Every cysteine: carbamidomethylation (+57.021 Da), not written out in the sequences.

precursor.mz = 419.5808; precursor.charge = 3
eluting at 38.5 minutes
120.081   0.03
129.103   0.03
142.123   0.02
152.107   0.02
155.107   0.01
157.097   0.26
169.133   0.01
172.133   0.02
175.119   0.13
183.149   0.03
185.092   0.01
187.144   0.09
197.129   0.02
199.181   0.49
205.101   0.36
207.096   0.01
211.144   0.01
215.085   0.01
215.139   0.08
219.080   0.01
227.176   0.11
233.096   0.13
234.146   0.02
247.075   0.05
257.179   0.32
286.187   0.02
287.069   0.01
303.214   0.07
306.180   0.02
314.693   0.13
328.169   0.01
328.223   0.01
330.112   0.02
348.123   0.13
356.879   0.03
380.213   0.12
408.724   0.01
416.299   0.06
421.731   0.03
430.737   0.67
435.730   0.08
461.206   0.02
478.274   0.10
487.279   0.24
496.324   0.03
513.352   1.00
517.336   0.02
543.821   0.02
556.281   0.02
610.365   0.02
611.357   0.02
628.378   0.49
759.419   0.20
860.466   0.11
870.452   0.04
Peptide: [+42.0106]-KLLTMDPIKR - high
Modified residues: acetylation on the N-terminus
Chemical formula: C56H101N15O15S
Theoretical neutral mass: 1255.7322 Da
Bonds covered: 9 of 9
Taxon: Homo sapiens
Stretches of unproven order: none
Fragment matches: 175.119 y(1); 303.214 y(2); 416.299 y(3); 513.352 y(4); 257.179 y(4)++; 628.378 y(5); 314.693 y(5)++; 759.419 y(6); 380.213 y(6)++; 860.466 y(7); 430.737 y(7)++; 487.279 y(8)++; 543.821 y(9)++; 286.187 y(2)-NH3; 496.324 y(4)-NH3; 610.365 y(5)-H2O; 421.731 y(7)-H2O++; 478.274 y(8)-H2O++; 611.357 b(5)-H2O; 306.180 b(5)-H2O++; 183.149 internal PI-CO; 187.144 internal LT-CO; 197.129 internal LT-H2O; 199.181 internal LL-CO; 205.101 internal TM-CO; 211.144 internal PI; 215.085 internal TM-H2O; 215.139 internal LT; 219.080 internal MD-CO; 227.176 internal LL; 233.096 internal TM; 247.075 internal MD; 328.223 internal LLT; 330.112 internal TMD-H2O; 348.123 internal TMD; 461.206 internal LTMD

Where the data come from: Species: Homo sapiens. Fragmentation was done with HCD.